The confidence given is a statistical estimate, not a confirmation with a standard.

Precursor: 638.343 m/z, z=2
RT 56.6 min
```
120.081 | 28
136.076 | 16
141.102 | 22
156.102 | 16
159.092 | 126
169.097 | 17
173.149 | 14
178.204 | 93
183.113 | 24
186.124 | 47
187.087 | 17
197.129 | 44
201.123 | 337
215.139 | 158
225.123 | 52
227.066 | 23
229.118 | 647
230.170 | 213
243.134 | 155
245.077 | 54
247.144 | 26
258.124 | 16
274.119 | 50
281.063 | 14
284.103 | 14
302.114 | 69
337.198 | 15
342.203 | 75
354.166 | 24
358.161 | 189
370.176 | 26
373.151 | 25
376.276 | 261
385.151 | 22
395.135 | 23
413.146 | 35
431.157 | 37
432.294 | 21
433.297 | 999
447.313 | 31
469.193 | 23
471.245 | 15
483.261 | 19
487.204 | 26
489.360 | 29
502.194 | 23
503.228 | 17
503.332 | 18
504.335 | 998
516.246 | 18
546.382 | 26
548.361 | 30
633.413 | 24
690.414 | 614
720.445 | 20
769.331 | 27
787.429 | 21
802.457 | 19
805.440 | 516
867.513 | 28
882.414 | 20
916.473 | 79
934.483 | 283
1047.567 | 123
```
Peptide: VELEDWAGK(+229.16), 0.99
Molecular formula: C55[13C]4H91N12[15N]O18
Calculated mass: 1274.6710 Da
Matched intensity: 88%
Bonds covered: 7 of 8
Protein's organism: Mus musculus
Precursor neutral mass: 1274.671 Da
Stretches of unproven order: V1-E2
Explained peaks: 159.092 [imm. W], 201.123 [a2], 215.139 [internal EL-CO], 225.123 [internal EL-H2O], 227.066 [internal ED-H2O], 229.118 [b2], 230.170 [tag ion], 243.134 [internal EL], 245.077 [internal ED], 258.124 [internal WA], 274.119 [internal DW-CO], 302.114 [internal DW], 337.198 [y4-NH3++], 342.203 [b3], 358.161 [internal LED], 373.151 [internal DWA], 376.276 [y1], 413.146 [internal EDW-H2O], 431.157 [internal EDW], 433.297 [y2], 471.245 [b4], 487.204 [internal ELED], 502.194 [internal EDWA], 504.335 [y3], 690.414 [y4], 787.429 [y5-H2O], 805.440 [y5], 916.473 [y6-H2O], 934.483 [y6], 1047.567 [y7]

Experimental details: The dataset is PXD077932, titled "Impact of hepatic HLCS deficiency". Sample: Mus musculus. The sample: run type: fraction series; material: liver; genotype: Hlcs floxed; time: 24 h fasted; tmt mix: eGFP-injected control and iCre-injected Hlcs liver knockout; fraction: 22. Proteins were cut into peptides with trypsin. Peptides were fragmented with HCD and the spectra were recorded on Orbitrap Fusion Lumos.